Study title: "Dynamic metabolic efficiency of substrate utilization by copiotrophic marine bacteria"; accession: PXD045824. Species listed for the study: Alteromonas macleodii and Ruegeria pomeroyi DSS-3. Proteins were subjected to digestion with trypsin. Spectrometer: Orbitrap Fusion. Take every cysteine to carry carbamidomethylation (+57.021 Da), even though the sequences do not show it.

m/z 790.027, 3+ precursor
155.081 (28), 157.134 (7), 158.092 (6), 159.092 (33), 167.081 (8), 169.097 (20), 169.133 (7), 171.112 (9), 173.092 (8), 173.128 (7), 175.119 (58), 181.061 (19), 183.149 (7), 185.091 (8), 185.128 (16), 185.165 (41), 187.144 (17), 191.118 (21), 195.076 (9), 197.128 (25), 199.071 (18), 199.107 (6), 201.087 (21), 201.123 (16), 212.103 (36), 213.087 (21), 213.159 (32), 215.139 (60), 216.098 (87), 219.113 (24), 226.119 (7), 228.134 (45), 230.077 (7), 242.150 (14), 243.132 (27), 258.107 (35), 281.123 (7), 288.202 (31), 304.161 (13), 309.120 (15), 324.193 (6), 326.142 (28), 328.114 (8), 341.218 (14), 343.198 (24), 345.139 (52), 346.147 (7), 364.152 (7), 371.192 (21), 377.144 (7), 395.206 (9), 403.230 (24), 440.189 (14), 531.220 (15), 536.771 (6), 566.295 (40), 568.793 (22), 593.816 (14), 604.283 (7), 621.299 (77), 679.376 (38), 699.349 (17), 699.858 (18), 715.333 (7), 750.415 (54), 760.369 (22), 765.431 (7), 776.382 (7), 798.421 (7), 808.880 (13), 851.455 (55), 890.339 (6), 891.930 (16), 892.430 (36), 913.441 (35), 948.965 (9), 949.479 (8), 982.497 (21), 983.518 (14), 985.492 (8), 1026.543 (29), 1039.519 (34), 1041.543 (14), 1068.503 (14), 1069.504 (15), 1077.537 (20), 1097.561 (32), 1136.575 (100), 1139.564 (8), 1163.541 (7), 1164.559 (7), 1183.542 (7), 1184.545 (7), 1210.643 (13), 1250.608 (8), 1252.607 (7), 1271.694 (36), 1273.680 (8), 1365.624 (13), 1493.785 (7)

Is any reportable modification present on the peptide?
No, none.

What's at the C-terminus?
It is arginine (R).

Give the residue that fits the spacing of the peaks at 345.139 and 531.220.
Gap 186.081: tryptophan (W), residue mass 186.079.

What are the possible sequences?
SQEWFDNPNNPGMTALYVER - 99%

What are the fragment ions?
{"158.092": "y1-NH3", "159.092": "imm W", "175.119": "y1", "199.071": "b2-NH3", "216.098": "b2", "304.161": "y2", "328.114": "b3-NH3", "345.139": "b3", "377.144": "internal FDN", "403.230": "y3", "440.189": "internal NPNN", "531.220": "b4", "566.295": "y4", "568.793": "y10 2+", "679.376": "y5", "750.415": "y6", "851.455": "y7", "890.339": "b7-NH3", "982.497": "y8", "1039.519": "y9", "1136.575": "y10", "1250.608": "y11"}
Apparently also in the isolation window: EIVQIPAFQGVDGKFDPEGYR [z=3] - b2 243.132, y3 395.206, y5 621.299, y9 1068.503, y10 1183.542